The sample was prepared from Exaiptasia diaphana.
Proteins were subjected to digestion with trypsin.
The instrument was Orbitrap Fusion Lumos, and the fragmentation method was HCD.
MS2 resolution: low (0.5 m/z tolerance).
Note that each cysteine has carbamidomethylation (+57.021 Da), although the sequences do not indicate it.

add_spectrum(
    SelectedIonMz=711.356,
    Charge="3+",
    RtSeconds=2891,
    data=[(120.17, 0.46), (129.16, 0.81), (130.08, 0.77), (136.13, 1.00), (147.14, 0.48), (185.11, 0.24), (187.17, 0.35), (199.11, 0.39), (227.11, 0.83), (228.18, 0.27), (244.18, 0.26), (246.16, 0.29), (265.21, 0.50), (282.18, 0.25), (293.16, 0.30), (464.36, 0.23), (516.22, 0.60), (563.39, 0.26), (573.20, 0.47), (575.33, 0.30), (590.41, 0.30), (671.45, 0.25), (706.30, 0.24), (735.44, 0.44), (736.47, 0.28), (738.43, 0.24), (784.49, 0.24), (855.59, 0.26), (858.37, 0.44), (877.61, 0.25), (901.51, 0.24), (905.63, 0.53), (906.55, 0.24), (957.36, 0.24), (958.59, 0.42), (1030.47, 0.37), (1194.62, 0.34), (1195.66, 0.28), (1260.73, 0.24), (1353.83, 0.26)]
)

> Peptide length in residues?
17 amino acid residues.

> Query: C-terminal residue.
Lysine, written K.

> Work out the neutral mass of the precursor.
2131.046 Da [(m/z − 1.00728) × 3].

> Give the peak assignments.
y1 +K 147.14, y5 575.33, y6 +Y 738.43, y7 +Y 901.51, y8 +E 1030.47, y8++ 516.22, y11 +PLI 1353.83, b2 +YE 293.16, y1-H2O 129.16, y2-NH3 244.18, y9-H2O++ 563.39, b7-H2O 858.37, a2 265.21, imm Y 136.13

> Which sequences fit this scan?
YEEQTKPLIEYYSNLNK (prob. 99%)

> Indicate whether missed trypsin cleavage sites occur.
No missed sites.

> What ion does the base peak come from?
That peak, m/z 136.13, is imm Y: the immonium ion of tyrosine.

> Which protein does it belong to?
GTP:AMP phosphotransferase, mitochondrial (A0A913YCP1), residues 163 to 179; the same sequence is also encoded elsewhere (other genes: 1).